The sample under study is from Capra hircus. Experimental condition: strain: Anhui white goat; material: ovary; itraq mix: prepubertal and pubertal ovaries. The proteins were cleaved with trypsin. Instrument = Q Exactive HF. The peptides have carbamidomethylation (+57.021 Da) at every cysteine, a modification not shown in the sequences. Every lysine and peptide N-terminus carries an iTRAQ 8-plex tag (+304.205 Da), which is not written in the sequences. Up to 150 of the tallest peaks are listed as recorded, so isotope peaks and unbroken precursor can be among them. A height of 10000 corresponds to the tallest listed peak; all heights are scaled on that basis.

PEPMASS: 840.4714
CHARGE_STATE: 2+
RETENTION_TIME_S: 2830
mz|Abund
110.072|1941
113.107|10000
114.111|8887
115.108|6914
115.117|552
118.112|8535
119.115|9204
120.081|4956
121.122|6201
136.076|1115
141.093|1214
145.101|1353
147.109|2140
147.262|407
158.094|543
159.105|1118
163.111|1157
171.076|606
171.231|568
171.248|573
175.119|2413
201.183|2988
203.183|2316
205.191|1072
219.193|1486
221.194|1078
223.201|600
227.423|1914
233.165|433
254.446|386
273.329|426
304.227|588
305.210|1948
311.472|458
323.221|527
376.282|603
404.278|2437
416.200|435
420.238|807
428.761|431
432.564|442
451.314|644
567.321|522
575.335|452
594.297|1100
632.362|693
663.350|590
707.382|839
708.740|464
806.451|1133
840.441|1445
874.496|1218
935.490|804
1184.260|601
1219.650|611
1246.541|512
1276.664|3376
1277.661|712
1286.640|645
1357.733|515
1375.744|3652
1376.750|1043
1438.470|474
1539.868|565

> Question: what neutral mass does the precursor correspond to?
Multiplying (m/z − 1.00728) by 2 gives a neutral mass of 1678.928 Da.

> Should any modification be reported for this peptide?
None to report.

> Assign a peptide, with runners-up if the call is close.
1) VGGNIEVLGFNTR - high

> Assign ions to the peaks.
175.119: y_1; 594.297: y_5; 707.382: y_6; 806.451: y_7; 935.490: y_8; 1219.650: y_11; 1276.664: y_12; 404.278: b_1; 632.362: b_4; 874.496: b_6; 158.094: y_1-NH3; 376.282: a_1; 305.210: cleaved tag; 113.107: reporter; 114.111: reporter; 115.108: reporter; 115.117: reporter; 118.112: reporter; 119.115: reporter; 121.122: reporter; 1277.661: y_12 isotope

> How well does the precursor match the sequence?
Theory gives m/z 840.4727; the error is then -1.6 ppm.

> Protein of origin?
DNA helicase (A0A8C2RSQ7), residues 1462 to 1474 (other genes whose proteins hold it: 4).